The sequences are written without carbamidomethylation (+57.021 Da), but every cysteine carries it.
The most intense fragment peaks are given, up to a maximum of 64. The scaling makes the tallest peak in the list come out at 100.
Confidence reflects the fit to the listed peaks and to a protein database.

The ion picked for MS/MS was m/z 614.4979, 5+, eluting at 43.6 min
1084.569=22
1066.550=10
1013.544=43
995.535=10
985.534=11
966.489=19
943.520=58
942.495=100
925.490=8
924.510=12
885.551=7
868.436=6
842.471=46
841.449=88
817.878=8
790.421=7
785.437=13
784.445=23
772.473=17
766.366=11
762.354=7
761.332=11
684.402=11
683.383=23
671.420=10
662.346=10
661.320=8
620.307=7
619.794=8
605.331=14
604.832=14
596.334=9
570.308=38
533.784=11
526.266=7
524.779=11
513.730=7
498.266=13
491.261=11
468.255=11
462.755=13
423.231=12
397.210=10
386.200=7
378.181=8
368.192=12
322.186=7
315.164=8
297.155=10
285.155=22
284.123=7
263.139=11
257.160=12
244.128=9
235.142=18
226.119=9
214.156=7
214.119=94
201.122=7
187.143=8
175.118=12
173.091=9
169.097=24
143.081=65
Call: LKENNHCHVACSALVTDDLTDAIICAK (confidence 0.60)
Matched peaks: 201.122 is y2-NH3, 378.181 is y3, 491.261 is y4, 761.332 is b13++, 790.421 is y7, 817.878 is b14++
Likely interfering peptide: AAAATGTIFTFR (2+), giving 143.081 is b2, 175.118 is y1, 214.119 is b3, 285.155 is b4, 322.186 is y2, 386.200 is b5, 683.383 is y5, 841.449 is y7, 1013.544 is y9, 1084.569 is y10

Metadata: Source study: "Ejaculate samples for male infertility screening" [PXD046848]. Derived from Homo sapiens. Recorded for this sample: material: spermatozoa; clinical group: healthy normozoospermic fertile. Protease for the digest: trypsin. Instrument for these spectra: Q Exactive HF.